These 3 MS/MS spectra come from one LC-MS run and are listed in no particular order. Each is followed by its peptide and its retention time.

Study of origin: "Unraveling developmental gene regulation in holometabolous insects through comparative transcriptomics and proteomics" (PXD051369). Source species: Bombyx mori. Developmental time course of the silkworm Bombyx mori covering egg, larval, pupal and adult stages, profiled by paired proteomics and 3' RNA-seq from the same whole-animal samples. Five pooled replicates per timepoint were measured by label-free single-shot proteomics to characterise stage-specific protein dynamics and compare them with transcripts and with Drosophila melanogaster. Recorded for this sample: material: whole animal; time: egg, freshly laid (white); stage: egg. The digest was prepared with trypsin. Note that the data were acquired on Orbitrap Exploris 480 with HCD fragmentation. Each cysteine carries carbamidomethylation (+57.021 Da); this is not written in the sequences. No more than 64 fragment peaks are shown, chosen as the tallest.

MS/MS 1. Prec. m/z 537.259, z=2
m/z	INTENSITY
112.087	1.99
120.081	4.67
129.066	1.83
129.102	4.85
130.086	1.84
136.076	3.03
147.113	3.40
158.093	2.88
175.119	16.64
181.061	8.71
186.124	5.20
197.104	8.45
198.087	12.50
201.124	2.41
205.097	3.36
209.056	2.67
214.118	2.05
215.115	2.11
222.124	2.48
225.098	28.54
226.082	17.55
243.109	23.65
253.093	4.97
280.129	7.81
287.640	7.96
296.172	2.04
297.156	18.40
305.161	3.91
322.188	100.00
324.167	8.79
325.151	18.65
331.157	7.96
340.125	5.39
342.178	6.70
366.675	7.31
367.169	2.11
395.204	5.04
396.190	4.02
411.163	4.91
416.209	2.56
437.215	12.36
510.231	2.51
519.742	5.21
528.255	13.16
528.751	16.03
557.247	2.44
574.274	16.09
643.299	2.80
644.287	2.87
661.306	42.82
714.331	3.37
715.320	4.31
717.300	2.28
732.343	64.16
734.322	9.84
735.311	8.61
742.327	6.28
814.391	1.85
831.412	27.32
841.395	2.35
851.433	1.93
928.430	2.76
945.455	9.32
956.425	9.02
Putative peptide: QNVASHDFR, probability 99%
Peaks accounted for: y1+ +R = 175.119, y2+ +F = 322.188, y3+ +D = 437.215, y4+ +H = 574.274, y4++ = 287.640, y5+ +S = 661.306, y5++ = 331.157, y6+ +A = 732.343, y6++ = 366.675, y7+ +V = 831.412, y7++ = 416.209, y8+ +N = 945.455, b2+ +QN = 243.109, b3+ +V = 342.178, y1-NH3+ = 158.093, y2-NH3+ = 305.161, y4-NH3+ = 557.247, y5-H2O+ = 643.299, y6-H2O+ = 714.331, y6-NH3+ = 715.320, y7-NH3+ = 814.391, y8-NH3+ = 928.430, b2-H2O+ = 225.098, b2-NH3+ = 226.082, b3-H2O+ = 324.167, b3-NH3+ = 325.151, b4-H2O+ = 395.204, b4-NH3+ = 396.190, b7-H2O+ = 734.322, b7-NH3+ = 735.311, a2+ = 215.115, prec-H2O++ = 528.255, prec-NH3++ = 528.751, internal NV-CO = 186.124, internal NV = 214.118, internal HD = 253.093, internal SHD = 340.125, internal ASHD = 411.163, R-NH3 immonium = 112.087, F immonium = 120.081
Eluted at 39.7 min

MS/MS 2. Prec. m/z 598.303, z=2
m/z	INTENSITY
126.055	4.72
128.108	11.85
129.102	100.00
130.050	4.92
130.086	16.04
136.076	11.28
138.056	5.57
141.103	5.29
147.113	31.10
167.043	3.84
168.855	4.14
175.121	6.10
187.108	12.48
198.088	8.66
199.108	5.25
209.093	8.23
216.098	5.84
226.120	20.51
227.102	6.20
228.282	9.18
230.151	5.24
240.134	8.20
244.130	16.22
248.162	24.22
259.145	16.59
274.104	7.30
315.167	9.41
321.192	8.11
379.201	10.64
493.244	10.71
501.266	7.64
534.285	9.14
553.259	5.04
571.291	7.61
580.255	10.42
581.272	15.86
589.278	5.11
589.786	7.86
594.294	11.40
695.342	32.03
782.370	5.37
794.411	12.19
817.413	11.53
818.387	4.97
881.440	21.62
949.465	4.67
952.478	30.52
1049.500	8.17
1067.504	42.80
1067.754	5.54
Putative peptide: KDASVTTNMTK, probability 99%
Peaks accounted for: y1+ +K = 147.113, y2+ +T = 248.162, y3+ +M = 379.201, y4+ +N = 493.244, y5+ +T = 594.294, y6+ +T = 695.342, y7+ +V = 794.411, y8+ +S = 881.440, y9+ +A = 952.478, y10+ +D = 1067.504, b2+ +KD = 244.130, b3+ +A = 315.167, b5+ +SV = 501.266, b8+ +TTN = 817.413, b10+ +MT = 1049.500, y1-H2O+ = 129.102, y1-NH3+ = 130.086, y2-H2O+ = 230.151, b2-H2O+ = 226.120, b2-NH3+ = 227.102, prec-NH3++ = 589.786, internal SV = 187.108, internal TN-H2O = 198.088, internal TN = 216.098, internal DAS = 274.104
Eluted at 25.8 min

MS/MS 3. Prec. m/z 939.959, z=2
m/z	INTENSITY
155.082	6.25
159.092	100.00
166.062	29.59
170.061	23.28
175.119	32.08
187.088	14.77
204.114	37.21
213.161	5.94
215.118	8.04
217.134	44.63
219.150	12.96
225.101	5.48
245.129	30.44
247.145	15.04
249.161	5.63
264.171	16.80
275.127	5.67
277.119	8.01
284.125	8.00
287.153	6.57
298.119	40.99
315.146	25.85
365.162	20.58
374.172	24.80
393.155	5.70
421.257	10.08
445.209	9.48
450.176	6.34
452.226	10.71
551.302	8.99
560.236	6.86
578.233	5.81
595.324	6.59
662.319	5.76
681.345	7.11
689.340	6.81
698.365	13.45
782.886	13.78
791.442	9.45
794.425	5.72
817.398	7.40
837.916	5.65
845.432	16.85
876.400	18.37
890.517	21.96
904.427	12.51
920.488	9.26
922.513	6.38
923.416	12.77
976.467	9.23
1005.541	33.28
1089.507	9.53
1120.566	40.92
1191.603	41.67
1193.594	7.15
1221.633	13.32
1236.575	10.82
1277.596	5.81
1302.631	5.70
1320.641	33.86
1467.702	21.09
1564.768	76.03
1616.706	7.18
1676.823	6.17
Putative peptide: WQPFEAN(deam)DVQLEFVR, probability 99%
Peaks accounted for: y1+ +R = 175.119, y3+ +FV = 421.257, y6+ +QLE = 791.442, y7+ +V = 890.517, y8+ +D = 1005.541, y9+ +N(deam) = 1120.566, y10+ +A = 1191.603, y11+ +E = 1320.641, y12+ +F = 1467.702, y13+ +P = 1564.768, y13++ = 782.886, b2+ +WQ = 315.146, y11-H2O+ = 1302.631, y14-H2O++ = 837.916, b2-NH3+ = 298.119, a2+ = 287.153, internal PF-CO = 217.134, internal FV-CO = 219.150, internal PF = 245.129, internal FV = 247.145, internal FE = 277.119, internal PFE = 374.172, internal PFEA = 445.209, internal PFEAN(deam) = 560.236, W immonium = 159.092
Eluted at 108.3 min